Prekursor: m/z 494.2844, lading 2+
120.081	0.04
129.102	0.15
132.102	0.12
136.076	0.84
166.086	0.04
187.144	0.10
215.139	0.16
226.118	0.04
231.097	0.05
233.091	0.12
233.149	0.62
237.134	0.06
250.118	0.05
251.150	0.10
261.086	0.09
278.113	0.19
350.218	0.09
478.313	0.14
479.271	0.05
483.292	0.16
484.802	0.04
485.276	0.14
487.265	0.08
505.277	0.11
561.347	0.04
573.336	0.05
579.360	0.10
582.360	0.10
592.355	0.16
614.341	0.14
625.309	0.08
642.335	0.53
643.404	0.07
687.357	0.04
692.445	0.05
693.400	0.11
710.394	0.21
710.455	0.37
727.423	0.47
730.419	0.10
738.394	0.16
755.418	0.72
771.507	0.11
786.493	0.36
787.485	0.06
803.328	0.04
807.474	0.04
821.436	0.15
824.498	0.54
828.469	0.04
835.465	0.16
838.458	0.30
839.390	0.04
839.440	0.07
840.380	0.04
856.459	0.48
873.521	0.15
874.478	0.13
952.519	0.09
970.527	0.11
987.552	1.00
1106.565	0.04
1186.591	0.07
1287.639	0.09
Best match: YNKVHITL
Match confidence: almost certain, 99%
Also possible: none found
Modifications: none | Molecular formula: C46H74N12O12 | Backbone bonds with an ion: 7 of 7 | Protein's organism: Homo sapiens | Observed mass: 986.554 Da | Order taken from the database: none
Peak labels: 132.102: y1; 136.076: imm Y; 215.139: y2-H2O; 233.149: y2; 237.134: int(VH); 250.118: a2; 251.150: int(HI); 261.086: b2-NH3; 278.113: b2; 350.218: int(VHI); 478.313: int(KVHI); 479.271: int(NKVH); 483.292: y4; 485.276: parent-H2O^2+; 487.265: b4-H2O; 505.277: b4; 582.360: y5; 614.341: a5; 625.309: b5-NH3; 642.335: b5; 692.445: y6-H2O; 710.455: y6; 727.423: a6; 738.394: b6-NH3; 755.418: b6; 807.474: y7-NH3; 824.498: y7; 828.469: a7; 838.458: b7-H2O; 839.440: b7-NH3; 856.459: b7

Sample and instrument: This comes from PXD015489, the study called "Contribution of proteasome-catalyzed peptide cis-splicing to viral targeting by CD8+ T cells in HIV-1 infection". The sample is from Homo sapiens. Sample conditions: strain: C8166; material: T cell line cells; treatment: HIV-1 IIIB infection; extract: HLA class I-bound peptides (W6/32 immunoprecipitation). There was no protease digestion in this experiment. Spectra were acquired on Orbitrap Fusion Lumos.